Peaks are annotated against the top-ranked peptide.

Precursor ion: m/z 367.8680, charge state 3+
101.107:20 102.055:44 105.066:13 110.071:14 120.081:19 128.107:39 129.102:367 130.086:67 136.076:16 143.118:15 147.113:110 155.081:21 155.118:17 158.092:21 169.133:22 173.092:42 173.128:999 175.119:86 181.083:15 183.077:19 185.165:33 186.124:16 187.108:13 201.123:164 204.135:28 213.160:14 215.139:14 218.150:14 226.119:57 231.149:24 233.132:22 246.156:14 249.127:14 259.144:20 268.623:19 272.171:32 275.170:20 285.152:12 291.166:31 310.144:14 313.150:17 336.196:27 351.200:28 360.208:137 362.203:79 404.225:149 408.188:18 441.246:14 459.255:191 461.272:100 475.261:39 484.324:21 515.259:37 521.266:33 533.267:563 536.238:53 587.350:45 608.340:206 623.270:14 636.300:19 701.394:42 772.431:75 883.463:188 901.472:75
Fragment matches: 101.107 (imm(K)) | 102.055 (imm(E)) | 129.102 (y_1-H2O) | 130.086 (y_1-NH3) | 147.113 (y_1) | 173.092 (y_4-NH3++) | 173.128 (a_2) | 201.123 (b_2) | 218.150 (y_2) | 275.170 (y_3) | 313.150 (int. PSGA) | 351.200 (y_7++) | 362.203 (y_4) | 441.246 (y_5-H2O) | 459.255 (y_5) | 587.350 (y_6) | 701.394 (y_7) | 772.431 (y_8) | 883.463 (y_9-H2O) | 901.472 (y_9)
Suggested sequence: SIEANKPSGAK
Match confidence: 0.99
Other contenders: nothing close
Chemical formula: C46H80N14O17
Precursor mass error: -0.4 ppm
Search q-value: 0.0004
Neutral mass: 1100.582 Da

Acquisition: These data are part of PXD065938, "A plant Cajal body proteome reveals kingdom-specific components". The specimen is from Nicotiana benthamiana. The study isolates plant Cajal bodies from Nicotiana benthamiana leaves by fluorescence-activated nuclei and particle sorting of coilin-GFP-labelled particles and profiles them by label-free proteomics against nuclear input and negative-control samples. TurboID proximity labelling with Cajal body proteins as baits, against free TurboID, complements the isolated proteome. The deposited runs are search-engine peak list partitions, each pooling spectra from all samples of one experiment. Digest: trypsin. These are deconvoluted peaks, so an ion of higher charge, the precursor included, can appear at its 1+ m/z.